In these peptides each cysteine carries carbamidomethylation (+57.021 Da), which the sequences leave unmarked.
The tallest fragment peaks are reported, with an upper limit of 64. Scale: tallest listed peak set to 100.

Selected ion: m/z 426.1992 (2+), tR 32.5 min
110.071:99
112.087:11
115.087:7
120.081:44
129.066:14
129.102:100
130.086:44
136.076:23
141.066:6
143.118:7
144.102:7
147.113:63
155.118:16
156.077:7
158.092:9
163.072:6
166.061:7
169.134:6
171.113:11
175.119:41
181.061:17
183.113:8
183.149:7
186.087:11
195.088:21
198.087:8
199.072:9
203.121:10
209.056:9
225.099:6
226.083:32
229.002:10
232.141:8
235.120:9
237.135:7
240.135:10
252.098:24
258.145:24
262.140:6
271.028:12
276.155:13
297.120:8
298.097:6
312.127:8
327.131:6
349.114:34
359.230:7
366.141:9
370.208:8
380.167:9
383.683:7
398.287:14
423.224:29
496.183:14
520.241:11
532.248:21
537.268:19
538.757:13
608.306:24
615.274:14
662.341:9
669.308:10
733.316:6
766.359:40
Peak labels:
y1-18 129.102
y1 147.113
imm F 120.081
y1-17 130.086
b2-18 226.083
y3 423.224
y2-18 258.145
y5 608.306
y4 537.268
y2 276.155
y4-17 520.241
b3-18 297.120
Proposed sequence: ENANFEK
Estimated probability: 0.99
Modifications: none
Chemical formula: C36H54N10O14
Stretches of unproven order: E1-N2

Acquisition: Proteins were digested with trypsin. How were the spectra acquired? On Orbitrap Exploris 480, using HCD.